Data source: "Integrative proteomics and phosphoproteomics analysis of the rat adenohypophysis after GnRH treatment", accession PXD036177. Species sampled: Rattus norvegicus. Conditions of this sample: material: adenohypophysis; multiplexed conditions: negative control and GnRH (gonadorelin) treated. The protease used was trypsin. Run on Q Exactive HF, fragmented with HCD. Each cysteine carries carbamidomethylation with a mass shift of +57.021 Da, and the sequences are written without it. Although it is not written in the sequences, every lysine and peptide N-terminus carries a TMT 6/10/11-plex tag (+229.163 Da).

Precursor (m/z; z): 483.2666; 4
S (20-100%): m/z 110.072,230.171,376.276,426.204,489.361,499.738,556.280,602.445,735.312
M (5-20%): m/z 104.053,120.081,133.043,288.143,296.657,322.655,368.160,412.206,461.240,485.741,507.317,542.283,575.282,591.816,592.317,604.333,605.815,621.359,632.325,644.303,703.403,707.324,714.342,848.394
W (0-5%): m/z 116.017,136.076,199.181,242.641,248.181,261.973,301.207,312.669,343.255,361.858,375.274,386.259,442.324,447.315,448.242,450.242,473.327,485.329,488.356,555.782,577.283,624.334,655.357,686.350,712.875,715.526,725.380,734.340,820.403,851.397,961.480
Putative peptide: EW[+31.9898]HHFLVVNMK
P(correct): 85%
PTMs: dioxidation on W2
Formula: C84[13C]8H138N20[15N]2O21S
Error: +1.9 ppm
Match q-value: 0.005
Matched peaks:
y_1+	376.276
b_5++	499.738
b_6++	556.280
b_4++	426.204
whole tag	230.171
immonium H	110.072
y_3-NH3+	604.333
y_2+	507.317
b_7++	605.815
b_3+	714.342
y_3+	621.359
immonium M	104.053
immonium F	120.081
y_4-NH3+	703.403
b_4+	851.397
a_3+	686.350
b_2+	577.283